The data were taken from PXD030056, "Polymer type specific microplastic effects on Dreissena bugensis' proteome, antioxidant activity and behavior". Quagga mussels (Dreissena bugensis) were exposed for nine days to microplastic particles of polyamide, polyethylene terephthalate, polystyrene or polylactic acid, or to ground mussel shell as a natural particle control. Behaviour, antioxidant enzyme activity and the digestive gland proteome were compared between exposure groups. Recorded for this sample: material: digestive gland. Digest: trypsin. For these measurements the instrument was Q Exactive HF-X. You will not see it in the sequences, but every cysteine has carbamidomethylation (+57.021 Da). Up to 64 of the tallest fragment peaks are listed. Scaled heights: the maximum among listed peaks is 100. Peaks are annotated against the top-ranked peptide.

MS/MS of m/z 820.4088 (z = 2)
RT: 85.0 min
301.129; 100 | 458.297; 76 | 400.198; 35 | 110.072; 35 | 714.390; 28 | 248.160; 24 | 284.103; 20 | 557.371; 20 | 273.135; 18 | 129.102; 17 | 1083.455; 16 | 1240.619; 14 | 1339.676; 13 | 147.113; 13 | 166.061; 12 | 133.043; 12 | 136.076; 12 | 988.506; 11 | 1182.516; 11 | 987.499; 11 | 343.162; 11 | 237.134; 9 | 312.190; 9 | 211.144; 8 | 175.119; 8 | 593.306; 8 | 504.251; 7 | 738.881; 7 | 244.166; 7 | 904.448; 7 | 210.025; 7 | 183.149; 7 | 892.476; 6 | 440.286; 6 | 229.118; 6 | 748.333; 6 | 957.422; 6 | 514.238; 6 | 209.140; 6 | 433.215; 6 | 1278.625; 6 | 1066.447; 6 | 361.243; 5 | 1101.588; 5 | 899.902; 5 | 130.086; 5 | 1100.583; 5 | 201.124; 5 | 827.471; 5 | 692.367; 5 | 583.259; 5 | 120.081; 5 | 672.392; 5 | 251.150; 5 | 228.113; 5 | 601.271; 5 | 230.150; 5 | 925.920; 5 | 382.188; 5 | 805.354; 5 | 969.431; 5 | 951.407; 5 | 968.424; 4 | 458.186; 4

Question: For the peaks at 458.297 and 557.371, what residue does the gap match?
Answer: Taking the difference yields 99.074, in agreement with valine (V), residue mass 99.068.

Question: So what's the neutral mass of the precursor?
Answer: By the relation M = (m/z − 1.00728) × 2, M is 1638.803 Da.

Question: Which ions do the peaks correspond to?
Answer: 110.07 = immonium H, 120.08 = immonium F, 129.10 = y1-H2O, 130.09 = y1-NH3, 136.08 = immonium Y, 147.11 = y1, 183.15 = int. PL-CO, 209.14 = int. HV-CO, 211.14 = int. PL, 230.15 = y2-H2O, 237.13 = int. HV, 248.16 = y2, 273.14 = a2, 301.13 = b2, 312.19 = int. PLT, 361.24 = y3, 382.19 = b3-H2O, 400.20 = b3, 440.29 = y4-H2O, 458.30 = y4, 514.24 = b4, 557.37 = y5, 583.26 = b5-H2O, 601.27 = b5, 672.39 = y6, 738.88 = y13 2+, 748.33 = b6, 805.35 = b7, 892.48 = y8, 951.41 = b8-NH3, 968.42 = b8, 969.43 = b8 M+1, 1083.46 = b9, 1182.52 = b10, 1240.62 = y11, 1339.68 = y12

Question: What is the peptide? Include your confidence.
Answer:
#1 YHVNSFGYDVPLTK: 0.99

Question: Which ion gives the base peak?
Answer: Ion b2 is the peak at m/z 301.129: the first 2 residues (YH), charge 1+.